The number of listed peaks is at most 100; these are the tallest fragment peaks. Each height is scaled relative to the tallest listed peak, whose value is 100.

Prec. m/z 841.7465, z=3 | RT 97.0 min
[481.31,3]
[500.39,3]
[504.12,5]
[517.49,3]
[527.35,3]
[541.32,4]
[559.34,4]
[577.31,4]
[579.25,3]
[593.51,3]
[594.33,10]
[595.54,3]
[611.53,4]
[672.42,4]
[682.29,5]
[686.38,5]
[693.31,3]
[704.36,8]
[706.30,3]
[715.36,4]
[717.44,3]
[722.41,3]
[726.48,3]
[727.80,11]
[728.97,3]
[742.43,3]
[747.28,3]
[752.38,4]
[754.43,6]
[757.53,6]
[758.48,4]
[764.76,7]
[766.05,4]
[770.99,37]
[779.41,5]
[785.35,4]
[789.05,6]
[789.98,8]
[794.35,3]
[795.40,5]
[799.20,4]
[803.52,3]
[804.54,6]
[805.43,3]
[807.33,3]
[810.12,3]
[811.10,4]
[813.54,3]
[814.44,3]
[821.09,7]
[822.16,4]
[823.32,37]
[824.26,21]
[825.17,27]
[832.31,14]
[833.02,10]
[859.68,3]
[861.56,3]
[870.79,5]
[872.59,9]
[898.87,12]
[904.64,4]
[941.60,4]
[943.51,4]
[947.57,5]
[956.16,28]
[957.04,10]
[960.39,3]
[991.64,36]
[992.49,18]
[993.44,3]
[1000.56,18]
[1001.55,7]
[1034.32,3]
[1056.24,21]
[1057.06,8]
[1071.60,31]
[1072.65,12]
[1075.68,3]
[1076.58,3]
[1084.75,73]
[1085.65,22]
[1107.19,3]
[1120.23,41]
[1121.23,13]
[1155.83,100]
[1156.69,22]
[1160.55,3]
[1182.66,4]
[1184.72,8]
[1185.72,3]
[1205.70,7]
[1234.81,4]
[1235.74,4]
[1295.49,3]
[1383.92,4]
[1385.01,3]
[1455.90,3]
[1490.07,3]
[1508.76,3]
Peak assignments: nothing assigned
Candidate: no confident match
Observed mass: 2522.218 Da

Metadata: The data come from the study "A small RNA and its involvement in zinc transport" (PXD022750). Taxon: Haloferax volcanii. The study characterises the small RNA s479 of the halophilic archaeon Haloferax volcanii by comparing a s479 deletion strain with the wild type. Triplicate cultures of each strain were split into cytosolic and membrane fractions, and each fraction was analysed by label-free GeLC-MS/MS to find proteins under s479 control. Experimental condition: strain: H66; genotype: wild type; material: cells; extract: cytosolic fraction; medium: Hv-Ca medium with uracil; time: exponential phase (OD650 0.6-0.74). Cleavage enzyme: trypsin. Precursors were fragmented using CID; instrument: LTQ Orbitrap Velos. Fragment m/z values are accurate only to about 0.5.